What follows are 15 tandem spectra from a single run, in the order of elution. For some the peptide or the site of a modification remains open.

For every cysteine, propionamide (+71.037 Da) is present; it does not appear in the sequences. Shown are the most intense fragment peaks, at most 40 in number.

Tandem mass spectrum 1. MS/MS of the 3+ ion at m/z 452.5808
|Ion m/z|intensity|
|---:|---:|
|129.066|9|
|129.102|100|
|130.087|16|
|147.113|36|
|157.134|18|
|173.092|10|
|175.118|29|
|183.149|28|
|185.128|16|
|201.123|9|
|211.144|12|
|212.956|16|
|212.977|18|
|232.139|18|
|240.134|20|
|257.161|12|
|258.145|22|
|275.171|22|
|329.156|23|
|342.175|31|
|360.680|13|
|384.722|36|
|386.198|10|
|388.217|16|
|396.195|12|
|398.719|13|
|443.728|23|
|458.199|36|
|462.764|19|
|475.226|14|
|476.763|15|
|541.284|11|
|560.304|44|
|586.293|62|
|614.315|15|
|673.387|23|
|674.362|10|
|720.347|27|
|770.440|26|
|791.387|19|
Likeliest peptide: GRDEKPLGVEQK, confident, 99%
Elemental formula: C57H98N18O20
Theoretical neutral mass: 1354.7205 Da
Bonds covered: 8 of 11
From protein: Paralemmin 3 (PALM3, A0A3Q1LZW1)
Protein positions: 484-495
Species: Bos taurus
Annotation: y1-H2O (129.102); b5 (586.293); y5 (560.304); b4 (458.199); y1 (147.113); b6 2+ (342.175); int(PL-CO) (183.149); y7 (770.440); b3 (329.156); y6 (673.387); y2-NH3 (258.145); y2 (275.171); y1-NH3 (130.087); b9 2+ (476.763); b7 2+ (398.719); y2-H2O (257.161); int(PL) (211.144); b10 2+ (541.284)

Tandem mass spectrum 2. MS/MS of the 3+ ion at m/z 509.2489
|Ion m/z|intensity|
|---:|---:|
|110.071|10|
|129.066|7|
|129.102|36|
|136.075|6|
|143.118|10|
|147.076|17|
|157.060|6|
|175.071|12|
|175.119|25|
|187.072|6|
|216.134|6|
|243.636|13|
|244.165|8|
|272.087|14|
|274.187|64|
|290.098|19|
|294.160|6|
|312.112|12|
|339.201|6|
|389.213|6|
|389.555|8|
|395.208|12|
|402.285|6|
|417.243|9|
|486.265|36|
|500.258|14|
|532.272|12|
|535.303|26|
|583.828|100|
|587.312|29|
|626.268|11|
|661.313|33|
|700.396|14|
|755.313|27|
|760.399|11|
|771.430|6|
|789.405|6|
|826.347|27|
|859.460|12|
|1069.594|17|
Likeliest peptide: HCVTGGEALTPDVR, fairly confident, 90%
Elemental formula: C63H104N20O22S
Theoretical neutral mass: 1524.7355 Da
Bonds covered: 9 of 13
From protein: medium-chain acyl-CoA ligase (ACSM5, E1BHV3)
Protein positions: 342-355
Species: Bos taurus
Annotation: y2 (274.187); y4 (486.265); y5 (587.312); b8 (826.347); b7 (755.313); y1 (175.119); y6 (700.396); y4 2+ (243.636); b2 (312.112); b6 (626.268); immonium H (110.071); y7 (771.430); y3 (389.213); y5 2+ (294.160); int(GE) (187.072)

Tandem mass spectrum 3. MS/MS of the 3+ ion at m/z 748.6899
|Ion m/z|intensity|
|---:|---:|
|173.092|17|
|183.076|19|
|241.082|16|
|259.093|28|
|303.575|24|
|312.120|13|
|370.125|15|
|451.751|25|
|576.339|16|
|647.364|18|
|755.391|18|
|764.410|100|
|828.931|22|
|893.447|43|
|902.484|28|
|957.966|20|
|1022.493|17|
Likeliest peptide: EAEEEEPGRVSEPSAAAGTSLK, fairly confident, 90%
Elemental formula: C92H150N26O39
Theoretical neutral mass: 2243.0553 Da
Bonds covered: 8 of 21
Annotation: y16 2+ (764.410); y18 2+ (893.447); y10 (902.484); int(EE) (259.093); y10 2+ (451.751); y17 2+ (828.931); y19 2+ (957.966); b2-H2O (183.076); y16-H2O 2+ (755.391); y7 (647.364); y20 2+ (1022.493); a2 (173.092); y6 (576.339); int(EE-H2O) (241.082); b3-H2O (312.120)

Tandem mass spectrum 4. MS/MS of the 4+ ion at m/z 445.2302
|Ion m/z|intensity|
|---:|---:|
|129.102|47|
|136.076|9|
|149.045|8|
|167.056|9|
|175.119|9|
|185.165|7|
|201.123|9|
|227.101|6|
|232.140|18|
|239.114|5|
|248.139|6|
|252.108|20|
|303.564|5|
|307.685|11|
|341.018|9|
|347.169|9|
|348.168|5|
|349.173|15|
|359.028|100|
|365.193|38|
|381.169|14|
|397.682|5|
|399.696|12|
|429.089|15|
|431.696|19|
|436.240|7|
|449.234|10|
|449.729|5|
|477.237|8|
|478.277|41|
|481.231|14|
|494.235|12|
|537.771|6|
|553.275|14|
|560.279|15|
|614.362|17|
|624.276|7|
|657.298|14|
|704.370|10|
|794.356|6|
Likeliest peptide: NHLLPEIVTHM[+15.9949]QSSR, confident, 99%
Elemental formula: C75H124N24O24S
Theoretical neutral mass: 1776.8941 Da
Bonds covered: 10 of 14
Annotation: b4 (478.277); b3 (365.193); b2 (252.108); y7 2+ (431.696); y6-CH4SO 2+ (349.173); y5-CH4SO (560.279); y6 2+ (381.169); y8 2+ (481.231); y7-CH4SO 2+ (399.696); b6 (704.370); y1 (175.119); y4 (477.237); y5 (624.276); y9 2+ (537.771); b3-NH3 (348.168)

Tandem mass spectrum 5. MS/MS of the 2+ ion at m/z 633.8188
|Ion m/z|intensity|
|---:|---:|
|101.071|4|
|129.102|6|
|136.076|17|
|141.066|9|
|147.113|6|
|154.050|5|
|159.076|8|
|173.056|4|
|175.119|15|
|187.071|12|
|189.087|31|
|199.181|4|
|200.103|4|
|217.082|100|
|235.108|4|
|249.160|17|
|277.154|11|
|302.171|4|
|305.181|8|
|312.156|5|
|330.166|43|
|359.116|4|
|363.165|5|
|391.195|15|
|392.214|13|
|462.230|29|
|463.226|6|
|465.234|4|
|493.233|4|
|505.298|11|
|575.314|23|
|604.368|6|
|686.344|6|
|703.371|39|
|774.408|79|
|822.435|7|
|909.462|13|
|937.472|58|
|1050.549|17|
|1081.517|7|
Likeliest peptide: SELYAQIASER, confident, 99%
Elemental formula: C54H87N15O20
Theoretical neutral mass: 1265.6252 Da
Bonds covered: 8 of 10
Annotation: b2 (217.082); y7 (774.408); y8 (937.472); b3 (330.166); y6 (703.371); a2 (189.087); y4 (462.230); y5 (575.314); int(LY-CO) (249.160); y9 (1050.549); immonium Y (136.076); y1 (175.119); y3 (391.195); int(LY) (277.154); int(AS-H2O) (141.066); int(AS) (159.076); y6-NH3 (686.344); b3-H2O (312.156); int(YAQ) (363.165); a3 (302.171); int(YA) (235.108); b4 (493.233); immonium Q (101.071); a4 (465.234); int(AQ) (200.103)

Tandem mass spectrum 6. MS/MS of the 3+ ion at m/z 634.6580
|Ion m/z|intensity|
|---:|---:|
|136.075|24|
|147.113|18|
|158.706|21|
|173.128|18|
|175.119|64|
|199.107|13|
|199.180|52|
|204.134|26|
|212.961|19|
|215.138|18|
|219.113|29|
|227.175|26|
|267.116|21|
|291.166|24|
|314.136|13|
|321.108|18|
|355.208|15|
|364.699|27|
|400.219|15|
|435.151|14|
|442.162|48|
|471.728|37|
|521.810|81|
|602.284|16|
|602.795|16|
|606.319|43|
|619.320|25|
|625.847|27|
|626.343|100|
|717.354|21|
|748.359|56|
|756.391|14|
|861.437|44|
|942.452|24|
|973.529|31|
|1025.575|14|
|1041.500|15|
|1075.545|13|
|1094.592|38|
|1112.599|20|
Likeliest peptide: SPSKENIADVLETYHAK, confident, 99%
Elemental formula: C83H132N22O29
Theoretical neutral mass: 1900.9531 Da
Bonds covered: 9 of 16
From protein: 3-hydroxyisobutyryl-CoA hydrolase, mitochondrial (HIBCH, Q2HJ73)
Protein positions: 234-250
Species: Bos taurus
Annotation: y6 (748.359); y7 (861.437); b9 2+ (471.728); y5 (619.320); immonium Y (136.075); b9 (942.452); y1 (147.113); y5-NH3 (602.284); y3 (355.208); b4 (400.219); b7 (756.391); y9 (1075.545)

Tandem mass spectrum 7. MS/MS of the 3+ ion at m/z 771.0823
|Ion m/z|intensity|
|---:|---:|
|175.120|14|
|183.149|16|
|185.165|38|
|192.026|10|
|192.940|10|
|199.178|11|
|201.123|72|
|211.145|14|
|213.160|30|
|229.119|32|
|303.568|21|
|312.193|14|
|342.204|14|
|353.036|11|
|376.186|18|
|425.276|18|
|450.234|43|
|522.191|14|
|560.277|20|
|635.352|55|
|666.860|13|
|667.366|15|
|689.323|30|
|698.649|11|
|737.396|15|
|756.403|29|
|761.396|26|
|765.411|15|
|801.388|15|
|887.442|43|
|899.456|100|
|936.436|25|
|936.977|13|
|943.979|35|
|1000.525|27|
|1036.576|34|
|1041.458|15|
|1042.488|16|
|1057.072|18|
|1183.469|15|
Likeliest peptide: TPILLHDHDERLHEAVFLR, fairly confident, 90%
Elemental formula: C104H163N31O29
Theoretical neutral mass: 2310.2233 Da
Bonds covered: 8 of 18
From protein: N-acyl-aliphatic-L-amino acid amidohydrolase (ACY1, F1MR63)
Protein positions: 385-403
Species: Bos taurus
Annotation: y10 2+ (635.352); y14 2+ (887.442); y15 2+ (943.979); y16 2+ (1000.525); y12 2+ (761.396); y17 2+ (1057.072); b4 (425.276); y18 3+ (737.396); precursor-NH3 3+ (765.411); b3 (312.193); y1 (175.120)
Probable second peptide in the scan: DIFAM[+15.9949]DDKSENEPIENEAAR (3+), giving b2 (229.119); b3 (376.186); y5 (560.277); y6 (689.323); y8 (899.456)

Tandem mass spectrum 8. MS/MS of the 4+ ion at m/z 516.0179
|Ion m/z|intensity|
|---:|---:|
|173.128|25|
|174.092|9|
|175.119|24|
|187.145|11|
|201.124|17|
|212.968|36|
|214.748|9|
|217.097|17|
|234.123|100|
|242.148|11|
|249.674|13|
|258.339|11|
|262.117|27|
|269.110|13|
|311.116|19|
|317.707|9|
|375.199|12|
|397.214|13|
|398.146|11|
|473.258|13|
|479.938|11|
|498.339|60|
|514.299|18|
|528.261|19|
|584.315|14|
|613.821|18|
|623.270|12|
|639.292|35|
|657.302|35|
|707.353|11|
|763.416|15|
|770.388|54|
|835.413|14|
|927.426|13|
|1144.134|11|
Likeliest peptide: [+42.0106]-MHPQSVLHSGYFHPLLR, fairly confident, 90%
Elemental formula: C95H141N27O23S
Theoretical neutral mass: 2060.0414 Da
Bonds covered: 6 of 16
From protein: Delta-aminolevulinic acid dehydratase (ALAD, Q58DK5)
Protein positions: 1-17
Species: Bos taurus
Annotation: y4 (498.339); y1 (175.119); b2 (311.116); y10 2+ (613.821); y13 2+ (763.416); b7 (835.413); y15 3+ (584.315); y4 2+ (249.674); b5 (623.270)
Probable second peptide in the scan: NFLEMHQL (2+), giving b2 (262.117); b3 (375.199); y4 (528.261); y5 (657.302); y6 (770.388)

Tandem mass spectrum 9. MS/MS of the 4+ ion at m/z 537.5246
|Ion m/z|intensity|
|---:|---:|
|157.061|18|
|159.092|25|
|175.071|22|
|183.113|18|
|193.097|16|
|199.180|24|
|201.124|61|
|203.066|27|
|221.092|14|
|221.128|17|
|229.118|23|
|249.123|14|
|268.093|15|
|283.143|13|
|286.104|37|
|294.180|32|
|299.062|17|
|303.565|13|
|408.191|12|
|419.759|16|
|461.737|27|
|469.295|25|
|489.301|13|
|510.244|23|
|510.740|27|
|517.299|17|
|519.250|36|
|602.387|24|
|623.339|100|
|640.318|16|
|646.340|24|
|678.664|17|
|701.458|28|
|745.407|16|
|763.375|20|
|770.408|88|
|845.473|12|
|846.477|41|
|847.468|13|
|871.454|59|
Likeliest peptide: LDLEDGHWEDVHVITGALK, fairly confident, 90%
Elemental formula: C96H147N25O31
Theoretical neutral mass: 2146.0695 Da
Bonds covered: 7 of 18
From protein: Rho GTPase-activating protein 27 (ARHGAP27, A0AAA9S879)
Protein positions: 763-781
Species: Bos taurus
Annotation: a2 (201.124); y7 (701.458); y9 2+ (469.295); immonium W (159.092); y6 (602.387); b2 (229.118); y18 3+ (678.664); y17 3+ (640.318); y8 2+ (419.759); y5 (489.301)

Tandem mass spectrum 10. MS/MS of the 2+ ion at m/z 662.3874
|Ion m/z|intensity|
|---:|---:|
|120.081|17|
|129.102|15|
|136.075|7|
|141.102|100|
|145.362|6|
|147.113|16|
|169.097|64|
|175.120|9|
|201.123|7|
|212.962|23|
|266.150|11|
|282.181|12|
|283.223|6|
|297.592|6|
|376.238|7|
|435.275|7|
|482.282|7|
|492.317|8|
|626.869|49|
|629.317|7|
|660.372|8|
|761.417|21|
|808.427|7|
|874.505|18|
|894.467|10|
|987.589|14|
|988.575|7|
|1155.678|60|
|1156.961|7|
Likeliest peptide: APPALLTWDIVK, confident, 99%
Elemental formula: C64H102N14O16
Theoretical neutral mass: 1322.7598 Da
Bonds covered: 8 of 11
From protein: Solute carrier family 13 member 2 (SLC13A2, A0AAA9TIC9)
Protein positions: 403-414
Species: Bos taurus
Annotation: a2 (141.102); b2 (169.097); y10 (1155.678); y11 2+ (626.869); y6 (761.417); y7 (874.505); y1 (147.113); y1-H2O (129.102); y8 (987.589); int(PAL) (282.181); b3 (266.150); int(PPALL) (492.317); y5 (660.372)

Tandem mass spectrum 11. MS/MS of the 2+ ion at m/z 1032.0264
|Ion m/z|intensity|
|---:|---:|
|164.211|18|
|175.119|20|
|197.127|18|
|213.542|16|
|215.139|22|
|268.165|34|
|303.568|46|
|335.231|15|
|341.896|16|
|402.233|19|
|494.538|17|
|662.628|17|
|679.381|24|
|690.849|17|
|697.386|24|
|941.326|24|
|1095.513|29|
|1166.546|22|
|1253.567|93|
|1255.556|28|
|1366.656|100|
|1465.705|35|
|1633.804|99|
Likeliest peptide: LTNTPAVISAFSTMMSVHR, fairly confident, 90%
Elemental formula: C89H147N25O27S2
Theoretical neutral mass: 2062.0340 Da
Bonds covered: 8 of 18
From protein: ATP synthase peripheral stalk subunit OSCP, mitochondrial (ATP5PO, P13621)
Protein positions: 118-136
Species: Bos taurus
Annotation: y12 (1366.656); y15 (1633.804); y11 (1253.567); y13 (1465.705); int(PAV) (268.165); y9 (1095.513); b7 (697.386); b7-H2O (679.381); y10 (1166.546); b2 (215.139); y1 (175.119); b2-H2O (197.127)

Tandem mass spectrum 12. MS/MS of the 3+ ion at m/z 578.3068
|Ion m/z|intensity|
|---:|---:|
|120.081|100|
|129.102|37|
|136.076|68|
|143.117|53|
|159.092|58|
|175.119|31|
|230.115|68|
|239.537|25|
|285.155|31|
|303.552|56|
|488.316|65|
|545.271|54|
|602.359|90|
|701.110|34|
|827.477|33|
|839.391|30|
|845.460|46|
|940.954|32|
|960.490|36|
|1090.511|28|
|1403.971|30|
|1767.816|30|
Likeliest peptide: TQLGLIM[+15.9949]DGWNSLIR, fairly confident, 90%
Elemental formula: C76H125N21O23S
Theoretical neutral mass: 1731.8978 Da
Bonds covered: 6 of 14
From protein: Phosphatidylinositol-3-phosphatase SAC1 (SACM1L, A6QL88)
Protein positions: 466-480
Species: Bos taurus
Annotation: y5 (602.359); b2 (230.115); y4 (488.316); immonium W (159.092); y7 (845.460); y8 (960.490); y1 (175.119); y9-NH3 (1090.511)

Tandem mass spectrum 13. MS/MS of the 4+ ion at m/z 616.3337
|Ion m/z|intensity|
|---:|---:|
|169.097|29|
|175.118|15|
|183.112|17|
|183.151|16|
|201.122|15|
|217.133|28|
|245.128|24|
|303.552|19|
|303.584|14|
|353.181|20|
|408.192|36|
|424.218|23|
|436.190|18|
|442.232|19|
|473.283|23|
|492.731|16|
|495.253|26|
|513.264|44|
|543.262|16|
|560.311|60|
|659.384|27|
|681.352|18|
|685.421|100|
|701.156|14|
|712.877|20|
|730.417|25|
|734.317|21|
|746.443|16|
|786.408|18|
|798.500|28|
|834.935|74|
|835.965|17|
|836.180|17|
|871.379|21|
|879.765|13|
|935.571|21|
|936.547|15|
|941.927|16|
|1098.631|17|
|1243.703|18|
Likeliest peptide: EVAAAAPALPFYYYHIPALTGVK, fairly confident, 90%
Elemental formula: C120H176N26O30
Theoretical neutral mass: 2461.3046 Da
Bonds covered: 10 of 22
From protein: N-acetylneuraminate lyase (NPL, Q29RY9)
Protein positions: 130-152
Species: Bos taurus
Annotation: y7 (685.421); y14 2+ (834.935); b6 (513.264); int(PFY) (408.192); int(AP) (169.097); y8 (798.500); int(PF-CO) (217.133); b6-H2O (495.253); int(PF) (245.128); b5-H2O (424.218); y9 (935.571); int(PFYYY) (734.317); b4-H2O (353.181); y12 2+ (712.877); b5 (442.232); y11-H2O (1243.703); b8 (681.352); y13 2+ (786.408); y10 (1098.631); a2 (201.122)

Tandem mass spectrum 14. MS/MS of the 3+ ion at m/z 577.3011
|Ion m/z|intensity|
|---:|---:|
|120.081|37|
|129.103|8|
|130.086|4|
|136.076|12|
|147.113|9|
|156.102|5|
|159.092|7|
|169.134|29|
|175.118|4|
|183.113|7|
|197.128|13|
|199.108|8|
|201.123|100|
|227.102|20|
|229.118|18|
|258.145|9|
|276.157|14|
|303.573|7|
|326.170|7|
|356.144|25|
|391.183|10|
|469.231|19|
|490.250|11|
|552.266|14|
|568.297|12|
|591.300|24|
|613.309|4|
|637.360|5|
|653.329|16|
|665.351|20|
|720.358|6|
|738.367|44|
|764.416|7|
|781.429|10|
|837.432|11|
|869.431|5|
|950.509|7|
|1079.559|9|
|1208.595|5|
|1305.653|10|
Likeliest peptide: DIPVPEELVFTVDEK, confident, 99%
Elemental formula: C79H124N16O27
Theoretical neutral mass: 1728.8822 Da
Bonds covered: 13 of 14
From protein: Peroxisomal carnitine O-octanoyltransferase (CROT, O19094)
Protein positions: 361-375
Species: Bos taurus
Annotation: a2 (201.123); y6 (738.367); immonium F (120.081); int(PV-CO) (169.134); int(PEE) (356.144); y5 (591.300); int(PE) (227.102); int(PVPEEL) (665.351); int(PEEL) (469.231); b2 (229.118); y11 2+ (653.329); y2 (276.157); int(PVPEE) (552.266); int(PV) (197.128); int(PEELV) (568.297); y4 (490.250); y7 (837.432); y3 (391.183); y11 (1305.653); y9 (1079.559); y2-H2O (258.145); y1 (147.113); int(PE-CO) (199.108); y1-H2O (129.103); b3 (326.170); y8 (950.509); y6-H2O (720.358); y10 (1208.595); y1-NH3 (130.086)

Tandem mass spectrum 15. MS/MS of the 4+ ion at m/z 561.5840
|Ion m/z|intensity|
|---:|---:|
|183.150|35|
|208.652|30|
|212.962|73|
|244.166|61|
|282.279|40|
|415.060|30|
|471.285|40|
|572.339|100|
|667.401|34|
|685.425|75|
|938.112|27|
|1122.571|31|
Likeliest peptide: ENALMSLHILPLLLLTLNPK, tentative, 60%
Annotation: y5 (572.339); y6 (685.425); y2 (244.166); y4 (471.285); y6-H2O (667.401)

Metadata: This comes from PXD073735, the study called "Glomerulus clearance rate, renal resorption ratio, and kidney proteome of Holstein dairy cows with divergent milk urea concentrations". Sample organism: Bos taurus. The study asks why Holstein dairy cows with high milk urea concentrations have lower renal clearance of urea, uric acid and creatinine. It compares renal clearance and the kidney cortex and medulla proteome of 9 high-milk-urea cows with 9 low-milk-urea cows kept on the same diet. Sample conditions: strain: German Holstein; material: kidney cortex and medulla; medium: total mixed ration, 15% crude protein. The protease here was trypsin. Spectra were acquired on Q Exactive HF.